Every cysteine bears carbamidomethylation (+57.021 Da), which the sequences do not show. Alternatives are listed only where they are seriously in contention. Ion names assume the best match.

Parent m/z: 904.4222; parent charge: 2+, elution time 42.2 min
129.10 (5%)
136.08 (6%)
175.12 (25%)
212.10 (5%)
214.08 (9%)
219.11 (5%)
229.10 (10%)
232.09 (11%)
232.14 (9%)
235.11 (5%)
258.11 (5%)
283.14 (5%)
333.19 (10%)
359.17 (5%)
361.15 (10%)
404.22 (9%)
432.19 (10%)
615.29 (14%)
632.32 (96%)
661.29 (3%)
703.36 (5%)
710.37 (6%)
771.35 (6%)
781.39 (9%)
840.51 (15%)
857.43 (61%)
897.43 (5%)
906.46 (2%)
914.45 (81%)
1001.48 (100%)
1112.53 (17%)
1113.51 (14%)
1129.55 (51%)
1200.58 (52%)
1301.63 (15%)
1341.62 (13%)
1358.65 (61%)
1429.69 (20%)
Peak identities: y1+ +R at 175.12; y2+ +G at 232.14; y3+ +T at 333.19; y4+ +A at 404.22; y6+ +PM at 632.32; y7+ +A at 703.36; y9+ +PG at 857.43; y10+ +G at 914.45; y11+ +S at 1001.48; y12+ +Q at 1129.55; y13+ +A at 1200.58; y14+ +T at 1301.63; y15+ +G at 1358.65; y16+ +A at 1429.69; b3+ +SGS at 232.09; y6-NH3+ at 615.29; y10-NH3+ at 897.43; y12-NH3+ at 1112.53; y15-NH3+ at 1341.62; b3-H2O+ at 214.08; b4-H2O+ at 361.15; b5-H2O+ at 432.19; b8-H2O+ at 661.29; int. GPG at 212.10; int. FA at 219.11; int. PM at 229.10; int. SF at 235.11; int. GPGA at 283.14
Likeliest peptide: SGSFAGTAQSGPGAPMATGR
Probability: 99%
Modifications: none | Molecular formula: C74H118N24O27S | Monoisotopic mass: 1806.8319 Da | Error: -1.1 ppm | Intensity explained: 91% | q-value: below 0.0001 | Measured neutral mass: 1806.830 Da | Order not fixed by the main ion series: S1-S3, P12-G13, P15-M16

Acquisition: The sample material stems from Arabidopsis thaliana. Conditions of this sample: strain: Col-0; material: roots; treatment: naphthyl acetic acid; dose: 5 µM; time: 3 days after treatment (17 days growth); medium: 0.3x Murashige and Skoog, 1% sucrose, liquid; extract: anti-GFP co-immunoprecipitation of crosslinked microsomes. For digestion, trypsin was used. The mass spectrometer was Q Exactive.